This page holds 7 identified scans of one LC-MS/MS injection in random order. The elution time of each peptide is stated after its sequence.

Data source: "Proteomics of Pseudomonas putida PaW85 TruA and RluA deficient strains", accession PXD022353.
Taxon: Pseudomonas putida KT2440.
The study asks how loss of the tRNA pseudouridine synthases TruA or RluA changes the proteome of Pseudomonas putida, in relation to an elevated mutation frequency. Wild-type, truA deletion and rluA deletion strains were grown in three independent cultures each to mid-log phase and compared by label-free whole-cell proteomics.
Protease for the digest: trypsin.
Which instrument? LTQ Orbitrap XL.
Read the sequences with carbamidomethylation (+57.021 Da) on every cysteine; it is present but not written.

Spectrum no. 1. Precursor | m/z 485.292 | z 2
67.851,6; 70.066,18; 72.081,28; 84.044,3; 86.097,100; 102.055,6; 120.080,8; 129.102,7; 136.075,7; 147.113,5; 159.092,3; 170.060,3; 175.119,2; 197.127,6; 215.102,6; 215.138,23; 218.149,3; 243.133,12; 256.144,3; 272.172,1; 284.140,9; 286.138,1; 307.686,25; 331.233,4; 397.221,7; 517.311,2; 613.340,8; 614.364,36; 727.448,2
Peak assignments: 147.113 y1, 218.149 y2, 331.233 y3, 517.311 y4, 614.364 y5, 307.686 y5++, 727.448 y6, 243.133 b2, 129.102 y1-H2O, 102.055 a1, 215.138 a2, 256.144 PW-CO internal, 284.140 PW internal, 397.221 LPW internal, 70.066 Imm-P, 84.044 Imm-E-H2O, 86.097 Imm-L/I, 159.092 Imm-W
Ranking:
1) ELLPWLAK [0.99]
Eluted at 188.2 min

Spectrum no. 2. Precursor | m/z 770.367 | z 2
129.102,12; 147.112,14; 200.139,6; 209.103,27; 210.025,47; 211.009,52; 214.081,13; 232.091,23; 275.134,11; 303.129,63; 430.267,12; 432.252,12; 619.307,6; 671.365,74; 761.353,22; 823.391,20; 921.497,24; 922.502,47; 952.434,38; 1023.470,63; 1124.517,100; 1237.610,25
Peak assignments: 147.112 y1, 432.252 y3, 823.391 y6, 952.434 y7, 1023.470 y8, 1124.517 y9, 1237.610 y10, 619.307 y10++, 232.091 b3, 303.129 b4, 129.102 y1-H2O, 214.081 b3-H2O, 275.134 a4, 761.353 parent-H2O++
Ranking:
1) SSGALTAEEFDREK [0.99]
Eluted at 83.5 min

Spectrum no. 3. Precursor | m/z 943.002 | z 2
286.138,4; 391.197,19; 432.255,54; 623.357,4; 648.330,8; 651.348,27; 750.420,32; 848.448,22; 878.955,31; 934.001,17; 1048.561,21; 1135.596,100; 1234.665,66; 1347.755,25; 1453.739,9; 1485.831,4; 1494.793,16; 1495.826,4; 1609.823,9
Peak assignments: 432.255 y3, 648.330 y5, 848.448 y7, 1048.561 y9, 1135.596 y10, 1234.665 y11, 1347.755 y12, 1494.793 y13, 1609.823 y14, 878.955 y15++, 391.197 b3, 651.348 b5, 750.420 b6, 1453.739 b13, 623.357 a5, 934.001 parent-H2O++
Ranking:
1) KFDFLVSSLSITDERK [0.85]
2) KFDFIVSSLSITDERK [0.10]
Mass alone cannot separate the I and L versions.
Eluted at 170.9 min

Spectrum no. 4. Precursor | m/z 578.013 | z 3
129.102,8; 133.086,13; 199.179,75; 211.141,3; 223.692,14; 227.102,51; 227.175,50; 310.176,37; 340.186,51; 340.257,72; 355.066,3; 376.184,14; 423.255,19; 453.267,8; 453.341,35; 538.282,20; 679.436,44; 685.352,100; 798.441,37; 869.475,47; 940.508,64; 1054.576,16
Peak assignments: 310.176 y2, 423.255 y3, 538.282 y4, 685.352 y5, 798.441 y6, 869.475 y7, 940.508 y8, 227.175 b2, 340.257 b3, 453.341 b4, 679.436 b6, 129.102 y1-H2O, 199.179 a2, 211.141 LP internal, 227.102 PE internal, 340.186 LPE internal, 376.184 LFD internal, 453.267 LLPE internal
Ranking:
1) LLLLPEIAALFDLYK [0.99]
Eluted at 259.0 min

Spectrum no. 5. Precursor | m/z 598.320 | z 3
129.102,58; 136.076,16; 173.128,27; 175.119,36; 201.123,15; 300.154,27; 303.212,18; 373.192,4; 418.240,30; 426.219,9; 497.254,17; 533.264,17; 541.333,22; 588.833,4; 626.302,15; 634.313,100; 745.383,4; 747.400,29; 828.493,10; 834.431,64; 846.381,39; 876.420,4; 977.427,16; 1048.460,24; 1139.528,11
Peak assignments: 303.212 y2, 418.240 y3, 533.264 y4, 634.313 y5, 747.400 y6, 834.431 y7, 1139.528 y10, 541.333 b5, 828.493 b8, 129.102 y1-H2O, 173.128 LS-CO internal, 201.123 LS internal, 300.154 IDA internal
Ranking:
1) KIDAILSSMSITDDRK [0.99]
Eluted at 134.4 min

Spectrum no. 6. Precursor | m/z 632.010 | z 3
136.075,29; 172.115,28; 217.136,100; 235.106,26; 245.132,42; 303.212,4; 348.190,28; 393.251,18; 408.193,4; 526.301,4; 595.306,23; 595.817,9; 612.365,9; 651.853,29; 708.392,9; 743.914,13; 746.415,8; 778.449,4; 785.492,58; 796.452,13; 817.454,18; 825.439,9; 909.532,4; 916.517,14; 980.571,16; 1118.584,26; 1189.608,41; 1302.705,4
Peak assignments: 303.212 y2, 746.415 y6, 817.454 y7, 916.517 y8, 1118.584 y10, 1189.608 y11, 595.306 y11++, 1302.705 y12, 651.853 y12++, 708.392 y13++, 743.914 y14++, 825.439 y15++, 245.132 b2, 408.193 b3, 217.136 a2, 235.106 YA internal, 348.190 LYA internal, 136.075 Imm-Y
Ranking:
1) MLYAIIASDVANSLEKR [0.99]
Eluted at 229.5 min

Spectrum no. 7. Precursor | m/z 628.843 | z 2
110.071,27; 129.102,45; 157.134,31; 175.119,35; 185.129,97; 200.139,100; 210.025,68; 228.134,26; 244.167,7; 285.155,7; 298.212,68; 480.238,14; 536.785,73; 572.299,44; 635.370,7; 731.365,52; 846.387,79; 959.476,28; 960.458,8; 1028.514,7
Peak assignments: 244.167 y2, 731.365 y6, 846.387 y7, 959.476 y8, 480.238 y8++, 536.785 y9++, 572.299 y10++, 185.129 b2, 298.212 b3, 129.102 y1-H2O, 157.134 a2
Ranking:
1) LALIDGNRCPK [0.99]
Eluted at 75.1 min